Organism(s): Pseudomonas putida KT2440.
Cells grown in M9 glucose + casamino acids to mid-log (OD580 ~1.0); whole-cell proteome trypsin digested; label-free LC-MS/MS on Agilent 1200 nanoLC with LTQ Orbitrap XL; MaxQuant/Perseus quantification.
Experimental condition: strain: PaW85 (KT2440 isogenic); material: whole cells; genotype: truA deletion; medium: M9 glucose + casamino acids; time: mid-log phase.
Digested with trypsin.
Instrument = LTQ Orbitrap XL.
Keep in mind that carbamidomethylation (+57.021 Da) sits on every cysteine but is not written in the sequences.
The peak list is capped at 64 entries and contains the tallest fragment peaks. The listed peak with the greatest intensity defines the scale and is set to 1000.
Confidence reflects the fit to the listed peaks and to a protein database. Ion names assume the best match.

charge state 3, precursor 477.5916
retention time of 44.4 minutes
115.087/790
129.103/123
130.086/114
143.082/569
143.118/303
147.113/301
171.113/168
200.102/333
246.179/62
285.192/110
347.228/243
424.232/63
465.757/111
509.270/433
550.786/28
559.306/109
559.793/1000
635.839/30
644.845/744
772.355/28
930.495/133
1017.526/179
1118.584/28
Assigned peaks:
| m/z | ion |
|---|---|
| 115.087 | a2 |
| 129.103 | y1-H2O |
| 130.086 | y1-NH3 |
| 143.082 | b2 |
| 143.118 | int(GL-CO) |
| 147.113 | y1 |
| 171.113 | int(GL) |
| 200.102 | b3 |
| 246.179 | y2 |
| 347.228 | y3 |
| 465.757 | y9²⁺ |
| 509.270 | y10²⁺ |
| 550.786 | y11-H2O²⁺ |
| 559.306 | y5 |
| 559.793 | y11²⁺ |
| 635.839 | y13-H2O²⁺ |
| 644.845 | y13²⁺ |
| 930.495 | y9 |
| 1017.526 | y10 |
| 1118.584 | y11 |
Proposed sequence: AAGLTSGSARPN(deam)TVK
Match confidence: 0.98
Formula: C59H103N19O22 | Bonds covered: 9 of 14 | Observed mass: 1429.753 Da | Residues whose order the peaks leave open: G7-R10, P11-N12